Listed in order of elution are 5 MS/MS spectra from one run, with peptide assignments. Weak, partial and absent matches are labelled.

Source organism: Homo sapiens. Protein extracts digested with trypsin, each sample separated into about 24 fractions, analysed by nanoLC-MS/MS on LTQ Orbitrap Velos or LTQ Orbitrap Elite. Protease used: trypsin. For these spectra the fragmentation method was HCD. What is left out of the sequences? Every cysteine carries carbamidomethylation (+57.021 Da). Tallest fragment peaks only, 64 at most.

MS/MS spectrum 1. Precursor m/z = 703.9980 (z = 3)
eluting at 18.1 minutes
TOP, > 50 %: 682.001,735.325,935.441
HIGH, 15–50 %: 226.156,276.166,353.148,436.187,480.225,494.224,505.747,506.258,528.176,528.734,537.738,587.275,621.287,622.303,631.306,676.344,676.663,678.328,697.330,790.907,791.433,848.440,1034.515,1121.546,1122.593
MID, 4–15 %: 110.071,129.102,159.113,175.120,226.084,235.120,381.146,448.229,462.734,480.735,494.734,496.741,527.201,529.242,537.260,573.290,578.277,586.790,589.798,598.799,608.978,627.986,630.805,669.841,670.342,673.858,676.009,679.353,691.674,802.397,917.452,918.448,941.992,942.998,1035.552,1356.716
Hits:
- QDGPMPKPHSVSLNDTETR picked at isotope +1, strong
Elemental formula: C87H141N27O32S
Backbone bonds with an ion: 11 of 18
Taxon: Homo sapiens
Observed mass: 2108.972 Da (M+1 peak)
Fragment ions:
y1	175.120
y2	276.166
y4	506.258
y5	621.287
y6	735.325
y8	935.441
y9	1034.515
y10	1121.546
y12^2	678.328
y14^2	790.907
b9^2	494.734
b12^2	631.306
b2-H2O	226.084
b4-NH3	381.146
b10-H2O^2	529.242
b12-H2O^2	622.303
immonium H	110.071

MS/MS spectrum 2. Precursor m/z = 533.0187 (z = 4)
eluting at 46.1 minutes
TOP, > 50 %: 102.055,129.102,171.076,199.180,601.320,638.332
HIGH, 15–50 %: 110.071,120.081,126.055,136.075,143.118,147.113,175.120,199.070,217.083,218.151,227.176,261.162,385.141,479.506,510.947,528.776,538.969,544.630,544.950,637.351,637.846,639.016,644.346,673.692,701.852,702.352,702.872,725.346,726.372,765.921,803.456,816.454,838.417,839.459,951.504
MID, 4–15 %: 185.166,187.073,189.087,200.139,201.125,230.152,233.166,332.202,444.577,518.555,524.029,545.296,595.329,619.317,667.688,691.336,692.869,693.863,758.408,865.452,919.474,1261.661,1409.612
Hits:
- (pyro)-QSEGLTKEYDRLLEEHAK, strong
Elemental formula: C92H145N25O33
Backbone bonds with an ion: 8 of 17
Taxon: Homo sapiens
Observed mass: 2128.046 Da
Fragment ions:
y1	147.113
y2	218.151
y6	726.372
y7	839.459
y11^2	701.852
y15^3	601.320
y16^3	644.346
b2	199.070
b4	385.141
b12^2	702.352
y1-H2O	129.102
y2-H2O	200.139
y2-NH3	201.125
a2	171.076
immonium E	102.055
immonium H	110.071
immonium Y	136.075

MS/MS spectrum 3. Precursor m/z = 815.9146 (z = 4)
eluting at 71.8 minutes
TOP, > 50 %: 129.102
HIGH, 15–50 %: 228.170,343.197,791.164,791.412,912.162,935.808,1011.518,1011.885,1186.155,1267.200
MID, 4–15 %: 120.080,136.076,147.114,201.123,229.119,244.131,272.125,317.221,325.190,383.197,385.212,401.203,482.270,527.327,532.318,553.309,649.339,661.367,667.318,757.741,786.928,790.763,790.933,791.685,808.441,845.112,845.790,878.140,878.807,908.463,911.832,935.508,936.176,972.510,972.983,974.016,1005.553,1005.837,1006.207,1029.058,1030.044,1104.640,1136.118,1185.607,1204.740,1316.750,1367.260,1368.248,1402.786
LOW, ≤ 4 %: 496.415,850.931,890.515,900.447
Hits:
- VKDLATVYVDVLKDSGRDYVSQFEGSALGK picked at isotope +1, weak
- VKDLATVYVDVLKDSGRDYVSQ(deam)FEGSALGK, weak
The extra dalton could be deamidation or an isotope peak.
Taxon: Homo sapiens
Observed mass: 3259.629 Da (M+1 peak)
Fragment ions under the best match:
y1	147.114
y3	317.221
y6	532.318
y7	661.367
y8	808.441
y16^2	850.931
y22^2	1185.607
y23^3	845.112
y28^3	1011.518
b2	228.170
b3	343.197
b5	527.327
b8	890.515
b12	1316.750
y1-H2O	129.102
y8-NH3	791.412
b3-H2O	325.190
immonium F	120.080
immonium Y	136.076

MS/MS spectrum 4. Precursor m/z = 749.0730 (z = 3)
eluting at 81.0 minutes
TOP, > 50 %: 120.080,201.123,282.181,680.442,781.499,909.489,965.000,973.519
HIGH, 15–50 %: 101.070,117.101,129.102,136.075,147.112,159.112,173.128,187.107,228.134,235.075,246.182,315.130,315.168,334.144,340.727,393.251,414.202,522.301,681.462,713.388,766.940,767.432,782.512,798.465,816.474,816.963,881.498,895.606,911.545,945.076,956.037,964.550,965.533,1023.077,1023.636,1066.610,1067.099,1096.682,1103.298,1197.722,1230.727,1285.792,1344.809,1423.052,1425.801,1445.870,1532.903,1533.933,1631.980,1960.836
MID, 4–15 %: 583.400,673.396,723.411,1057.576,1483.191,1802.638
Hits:
- LSVQGEVSTFTGKLYIEFVK, strong
Elemental formula: C105H165N23O31
Backbone bonds with an ion: 9 of 19
Taxon: Homo sapiens
Observed mass: 2244.197 Da
Fragment ions:
y1	147.112
y2	246.182
y3	393.251
y4	522.301
y12^2	723.411
y16^2	909.489
y17^2	973.519
b2	201.123
b7	713.388
y1-H2O	129.102
y17-NH3^2	965.000
y19-H2O^2	1057.576
b3-H2O	282.181
a2	173.128
QGE internal	315.130
SVQ internal	315.168
VQGE internal	414.202
immonium Q	101.070
immonium F	120.080
immonium Y	136.075

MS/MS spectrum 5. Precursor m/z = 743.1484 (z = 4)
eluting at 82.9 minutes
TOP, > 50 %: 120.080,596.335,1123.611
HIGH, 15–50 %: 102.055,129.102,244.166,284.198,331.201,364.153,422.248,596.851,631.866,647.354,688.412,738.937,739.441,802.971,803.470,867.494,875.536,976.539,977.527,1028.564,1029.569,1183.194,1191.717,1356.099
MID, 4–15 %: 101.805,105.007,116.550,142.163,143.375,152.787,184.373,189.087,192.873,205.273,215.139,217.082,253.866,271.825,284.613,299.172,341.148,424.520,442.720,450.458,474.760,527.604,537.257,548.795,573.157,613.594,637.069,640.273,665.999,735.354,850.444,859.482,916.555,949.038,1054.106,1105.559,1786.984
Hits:
- TDFIKIEEFLEQTLAPPRYPHLSPK, strong
Elemental formula: C139H213N33O39
Backbone bonds with an ion: 6 of 24
Taxon: Homo sapiens
Observed mass: 2968.564 Da
Fragment ions:
y2	244.166
y3	331.201
y10^2	596.335
y11^2	631.866
b2	217.082
b3	364.153
y1-H2O	129.102
b9-H2O	1105.559
a2	189.087
immonium E	102.055
immonium F	120.080